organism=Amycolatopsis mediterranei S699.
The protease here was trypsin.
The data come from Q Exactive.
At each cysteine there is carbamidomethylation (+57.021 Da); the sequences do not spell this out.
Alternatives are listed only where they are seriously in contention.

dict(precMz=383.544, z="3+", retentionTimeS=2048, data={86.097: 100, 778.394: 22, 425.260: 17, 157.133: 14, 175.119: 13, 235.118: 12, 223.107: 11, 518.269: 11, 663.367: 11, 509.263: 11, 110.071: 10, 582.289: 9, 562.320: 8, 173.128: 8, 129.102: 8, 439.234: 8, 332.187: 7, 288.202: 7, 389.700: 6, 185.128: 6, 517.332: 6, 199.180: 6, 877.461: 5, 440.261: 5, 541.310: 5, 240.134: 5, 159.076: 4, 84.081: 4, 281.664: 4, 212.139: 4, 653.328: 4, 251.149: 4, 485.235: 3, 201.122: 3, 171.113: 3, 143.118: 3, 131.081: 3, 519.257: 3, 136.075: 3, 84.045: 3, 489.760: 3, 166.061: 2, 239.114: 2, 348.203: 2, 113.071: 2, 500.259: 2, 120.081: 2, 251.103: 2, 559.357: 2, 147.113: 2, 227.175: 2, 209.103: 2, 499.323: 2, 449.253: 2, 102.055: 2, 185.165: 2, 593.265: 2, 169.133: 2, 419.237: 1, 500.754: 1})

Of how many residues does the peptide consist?
Peptide length = 10 residues.

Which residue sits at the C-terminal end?
R, that is, arginine.

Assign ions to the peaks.
175.119 y1 +R | 288.202 y2 +L | 425.260 y3 +H | 562.320 y4 +H | 281.664 y4++ | 663.367 y5 +T | 332.187 y5++ | 778.394 y6 +D | 389.700 y6++ | 877.461 y7 +V | 439.234 y7++ | 489.760 y8++ +T | 518.269 y9++ +G | 171.113 b2 +IG | 509.263 y9-H2O++ | 143.118 a2 | 131.081 internal GT-CO | 159.076 internal GT | 173.128 internal TV-CO | 201.122 internal TV | 239.114 internal TH | 251.149 internal HL | 86.097 imm(L/I) | 110.071 imm(H)

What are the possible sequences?
IGTVDTHHLR [confident]

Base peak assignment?
The peak at m/z 86.097 is the ion imm(L/I), which here means the immonium ion of leucine or isoleucine.